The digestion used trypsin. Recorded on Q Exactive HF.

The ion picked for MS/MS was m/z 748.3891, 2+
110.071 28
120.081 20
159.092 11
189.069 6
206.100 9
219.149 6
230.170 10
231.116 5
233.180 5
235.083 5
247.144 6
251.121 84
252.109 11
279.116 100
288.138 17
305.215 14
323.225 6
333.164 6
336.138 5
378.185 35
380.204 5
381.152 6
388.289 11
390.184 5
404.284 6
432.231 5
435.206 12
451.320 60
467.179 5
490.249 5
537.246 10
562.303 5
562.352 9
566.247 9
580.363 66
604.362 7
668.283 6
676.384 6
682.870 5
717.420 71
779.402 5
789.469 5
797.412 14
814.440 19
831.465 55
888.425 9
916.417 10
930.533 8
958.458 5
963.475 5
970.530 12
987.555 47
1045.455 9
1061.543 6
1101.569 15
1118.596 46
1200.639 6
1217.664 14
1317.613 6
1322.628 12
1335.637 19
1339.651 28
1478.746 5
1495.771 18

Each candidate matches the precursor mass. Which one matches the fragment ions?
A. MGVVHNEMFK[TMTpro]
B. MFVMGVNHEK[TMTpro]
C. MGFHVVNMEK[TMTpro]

MFVMGVNHEK[TMTpro] (B).

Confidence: 99%
Fragment matches:
* 279.116 = b2
* 251.121 = a2
* 717.420 = y3
* 580.363 = y2
* 451.320 = y1
* 831.465 = y4
* 987.555 = y6
* 1118.596 = y7
* 378.185 = b3
* 110.071 = imm(H)
* 120.081 = imm(F)
* 814.440 = y4-NH3
* 1495.771 = precursor
* 288.138 = internal VMG
* 1101.569 = y7-NH3
* 305.215 = tag ion
* 1217.664 = y8
* 970.530 = y6-NH3
* 435.206 = internal FVMG
* 252.109 = internal NH
* 916.417 = b8
* 566.247 = b5
* 562.352 = y2-H2O
* 888.425 = a8
* 1045.455 = b9
* 930.533 = y5
* 219.149 = internal FV-CO
* 381.152 = internal NHE
* 189.069 = internal MG
* 247.144 = internal FV
* 1200.639 = y8-NH3
* 231.116 = internal VM
* 682.870 = y9++